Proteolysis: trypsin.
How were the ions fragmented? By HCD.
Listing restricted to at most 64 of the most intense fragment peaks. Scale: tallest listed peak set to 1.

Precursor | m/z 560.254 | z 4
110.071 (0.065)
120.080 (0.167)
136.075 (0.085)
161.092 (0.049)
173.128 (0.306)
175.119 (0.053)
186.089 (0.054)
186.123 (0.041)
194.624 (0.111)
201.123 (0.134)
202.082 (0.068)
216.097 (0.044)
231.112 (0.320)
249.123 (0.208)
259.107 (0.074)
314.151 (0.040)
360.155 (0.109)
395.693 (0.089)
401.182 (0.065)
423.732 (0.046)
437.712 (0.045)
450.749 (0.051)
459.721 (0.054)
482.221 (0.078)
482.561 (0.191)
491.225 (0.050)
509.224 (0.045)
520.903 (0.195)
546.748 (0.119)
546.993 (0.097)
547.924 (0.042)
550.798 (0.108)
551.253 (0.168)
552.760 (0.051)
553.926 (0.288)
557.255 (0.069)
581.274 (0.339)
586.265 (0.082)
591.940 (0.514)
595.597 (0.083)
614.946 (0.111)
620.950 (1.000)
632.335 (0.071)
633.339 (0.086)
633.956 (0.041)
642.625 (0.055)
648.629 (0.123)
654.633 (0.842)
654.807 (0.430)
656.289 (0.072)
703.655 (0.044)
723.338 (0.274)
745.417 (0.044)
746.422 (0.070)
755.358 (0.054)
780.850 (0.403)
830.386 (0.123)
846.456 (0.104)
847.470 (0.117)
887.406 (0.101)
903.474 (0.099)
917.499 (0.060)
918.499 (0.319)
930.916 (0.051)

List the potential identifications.
EFTSNVDHFGWQTGEDGRR (prob. 99%)

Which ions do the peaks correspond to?
175.119 is y1; 194.624 is y3^2+; 395.693 is y7^2+; 459.721 is y8^2+; 552.760 is y9^2+; 581.274 is y10^2+; 654.807 is y11^2+; 723.338 is y12^2+; 482.561 is y12^3+; 780.850 is y13^2+; 520.903 is y13^3+; 830.386 is y14^2+; 553.926 is y14^3+; 887.406 is y15^2+; 591.940 is y15^3+; 930.916 is y16^2+; 620.950 is y16^3+; 654.633 is y17^3+; 491.225 is y17^4+; 703.655 is y18^3+; 259.107 is b2-H2O; 360.155 is b3-H2O; 249.123 is a2; 202.082 is internal SN; 110.071 is H immonium; 120.080 is F immonium